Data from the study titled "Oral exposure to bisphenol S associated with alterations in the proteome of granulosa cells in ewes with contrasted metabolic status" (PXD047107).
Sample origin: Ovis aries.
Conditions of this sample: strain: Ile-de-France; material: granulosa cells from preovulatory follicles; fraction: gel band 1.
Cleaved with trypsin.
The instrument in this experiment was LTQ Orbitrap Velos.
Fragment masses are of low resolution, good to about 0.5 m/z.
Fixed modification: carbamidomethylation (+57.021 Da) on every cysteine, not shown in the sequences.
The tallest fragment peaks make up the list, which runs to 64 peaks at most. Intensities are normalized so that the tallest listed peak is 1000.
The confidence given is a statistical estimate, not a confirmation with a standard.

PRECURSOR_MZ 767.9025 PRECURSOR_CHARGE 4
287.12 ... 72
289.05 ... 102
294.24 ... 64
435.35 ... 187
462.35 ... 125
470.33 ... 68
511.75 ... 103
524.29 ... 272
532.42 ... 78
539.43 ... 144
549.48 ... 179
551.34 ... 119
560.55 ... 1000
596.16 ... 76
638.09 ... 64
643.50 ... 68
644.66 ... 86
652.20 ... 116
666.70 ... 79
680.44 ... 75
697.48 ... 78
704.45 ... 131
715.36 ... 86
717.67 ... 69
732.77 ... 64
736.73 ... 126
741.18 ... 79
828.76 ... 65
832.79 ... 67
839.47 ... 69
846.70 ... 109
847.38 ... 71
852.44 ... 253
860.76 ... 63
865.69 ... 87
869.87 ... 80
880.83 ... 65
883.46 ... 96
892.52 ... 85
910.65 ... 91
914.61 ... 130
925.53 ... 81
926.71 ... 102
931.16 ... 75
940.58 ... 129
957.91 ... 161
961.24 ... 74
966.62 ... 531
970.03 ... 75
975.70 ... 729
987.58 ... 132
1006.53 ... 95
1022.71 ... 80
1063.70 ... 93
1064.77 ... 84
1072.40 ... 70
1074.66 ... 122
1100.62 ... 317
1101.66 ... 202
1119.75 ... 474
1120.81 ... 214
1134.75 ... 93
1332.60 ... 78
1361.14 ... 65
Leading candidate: THAAGTPSEPSATVTVEELAPPPAPTLTVAR, probability 90%
Mods: none
Elemental formula: C134H218N36O46
Monoisotopic mass: 3067.5826 Da
Precursor error: -0.6 ppm
Intensity explained: 41%
Bonds covered: 7 of 30
Precursor neutral mass: 3067.581 Da
Order not shown by the fragments: T1-T6, P7-E9, P10-E18, L19-A20, A24-R31
Peak assignments:
828.76 → y(8)
925.53 → y(9)
1022.71 → y(10)
1119.75 → y(11)
560.55 → y(11) 2+
539.43 → b(6)
852.44 → b(9)
883.46 → b(18) 2+
975.70 → b(20) 2+
966.62 → b(20)-H2O 2+
1063.70 → b(22)-H2O 2+
1120.81 → y(11) 13C